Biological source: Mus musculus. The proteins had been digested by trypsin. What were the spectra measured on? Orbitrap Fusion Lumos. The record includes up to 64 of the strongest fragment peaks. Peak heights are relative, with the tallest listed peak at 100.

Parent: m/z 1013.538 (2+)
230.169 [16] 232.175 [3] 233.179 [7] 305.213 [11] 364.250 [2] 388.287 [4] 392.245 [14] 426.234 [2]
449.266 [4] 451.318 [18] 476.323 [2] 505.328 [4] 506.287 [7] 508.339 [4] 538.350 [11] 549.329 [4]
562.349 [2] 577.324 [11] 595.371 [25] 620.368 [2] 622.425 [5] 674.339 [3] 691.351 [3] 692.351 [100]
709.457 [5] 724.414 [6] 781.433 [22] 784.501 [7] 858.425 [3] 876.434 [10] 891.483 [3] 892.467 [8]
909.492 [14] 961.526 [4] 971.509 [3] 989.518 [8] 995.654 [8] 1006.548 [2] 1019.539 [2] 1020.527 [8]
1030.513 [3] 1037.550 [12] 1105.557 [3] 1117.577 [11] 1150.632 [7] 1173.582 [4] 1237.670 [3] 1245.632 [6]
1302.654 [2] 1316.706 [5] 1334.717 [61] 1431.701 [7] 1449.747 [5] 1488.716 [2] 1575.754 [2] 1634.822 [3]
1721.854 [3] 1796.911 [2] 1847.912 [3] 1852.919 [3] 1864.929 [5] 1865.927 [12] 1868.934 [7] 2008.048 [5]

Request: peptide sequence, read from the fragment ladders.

Precursor: m/z 1013.538; charge: 2+; neutral mass: 2025.061 Da.

y ladder as read from the C-terminus, with water plus a proton (19.018) as the base:
y1 451.318: +432.300 = K(+304.21)
y2 538.350: +87.032 = S
y3 595.371: +57.021 = G
y4 724.414: +129.043 = E
y5 781.433: +57.019 = G
y6 909.492: +128.059 = Q
y7 1037.550: +128.058 = Q
y8 1150.632: +113.082 = L/I
y9 1237.670: +87.038 = S
y10 1334.717: +97.047 = P
y11 1449.747: +115.030 = D
y(n) 1634.822: +185.075 = tentatively A + N, or G + Q, order unknown
Delta mass, final y ion to intact peptide (MH+): 391.25 = S with the terminal +304.21

Beginning at a proton (1.007), read the b ions from the N-terminus:
b1 392.245: +391.238 = S with the terminal +304.21
b2 449.266: +57.021 = G
b3 506.287: +57.021 = G
b4 577.324: +71.037 = A
b5 692.351: +115.027 = D
b7 876.434: +184.083 = tentatively P + S, order unknown
b8 989.518: +113.084 = L/I
b9 1117.577: +128.059 = Q
b10 1245.632: +128.055 = Q
b11 1302.654: +57.022 = G
b12 1431.701: +129.047 = E
b13 1488.716: +57.015 = G
b14 1575.754: +87.038 = S
Interval from the last b ion to the full peptide (MH+ less H2O): 432.30 = K(+304.21)

The peptide in the match is [+304.2071]-SGGADPSLQQGEGSK[+304.2071], at 2025.062 Da by calculation. The mass differences alone cannot distinguish L from I.

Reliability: 0.99
Ions assigned:
305.213 → tag ion
364.250 → a1
392.245 → b1
426.234 → int(PSLQ)
449.266 → b2
451.318 → y1
506.287 → b3
538.350 → y2
549.329 → a4
577.324 → b4
595.371 → y3
674.339 → b5-H2O
692.351 → b5
724.414 → y4
781.433 → y5
858.425 → b7-H2O
876.434 → b7
891.483 → y6-H2O
892.467 → y6-NH3
909.492 → y6
961.526 → a8
971.509 → b8-H2O
989.518 → b8
1019.539 → y7-H2O
1020.527 → y7-NH3
1037.550 → y7
1117.577 → b9
1150.632 → y8
1237.670 → y9
1245.632 → b10
1302.654 → b11
1316.706 → y10-H2O
1334.717 → y10
1431.701 → b12
1449.747 → y11
1488.716 → b13
1575.754 → b14
1634.822 → y14